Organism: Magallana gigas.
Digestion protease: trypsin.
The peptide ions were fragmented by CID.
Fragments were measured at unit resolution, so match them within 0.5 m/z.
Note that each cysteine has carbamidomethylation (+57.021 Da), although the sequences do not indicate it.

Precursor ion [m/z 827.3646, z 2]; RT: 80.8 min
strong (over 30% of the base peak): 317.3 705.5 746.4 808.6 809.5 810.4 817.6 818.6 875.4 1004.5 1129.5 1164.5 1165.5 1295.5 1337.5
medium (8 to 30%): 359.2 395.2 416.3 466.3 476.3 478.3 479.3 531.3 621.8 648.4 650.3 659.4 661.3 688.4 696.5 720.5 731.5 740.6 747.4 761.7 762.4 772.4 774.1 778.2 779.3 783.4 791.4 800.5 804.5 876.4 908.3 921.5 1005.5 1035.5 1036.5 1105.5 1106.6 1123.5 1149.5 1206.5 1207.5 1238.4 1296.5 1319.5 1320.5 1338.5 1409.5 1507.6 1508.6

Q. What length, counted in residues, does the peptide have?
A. Length: 14 residues.

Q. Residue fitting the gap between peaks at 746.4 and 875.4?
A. Measured gap 129.0 versus residue mass 129.0: a match to glutamate (E).

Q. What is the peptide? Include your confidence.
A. MLNMCEESQDVGIK (almost certain, 99%)

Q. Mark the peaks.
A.
317.3,y3
359.2,b3
416.3,y4
531.3,y5
648.4,y11++
650.3,b5
659.4,y6
705.5,y12++
746.4,y7
747.4,y7 isotope
761.7,y13++
779.3,b6
818.6,parent-H2O++
875.4,y8
876.4,y8 isotope
908.3,b7
1004.5,y9
1005.5,y9 isotope
1123.5,b9
1164.5,y10
1165.5,y10 isotope
1238.4,b10
1295.5,y11
1296.5,y11 isotope
1319.5,b11-H2O
1320.5,b11-NH3
1337.5,b11
1338.5,b11 isotope
1409.5,y12
1507.6,b13

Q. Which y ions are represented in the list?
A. y3, y4, y5, y6, y7, y8, y9, y10, y11, y12 and y13.

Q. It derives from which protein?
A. Synaptosomal-associated protein (A0A8W8HQ77), residues 42 to 55 (not unique: other genes encoding it, 3).

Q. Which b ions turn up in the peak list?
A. b3, b5, b6, b7, b9, b10, b11 and b13.

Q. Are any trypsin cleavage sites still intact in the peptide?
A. None were missed.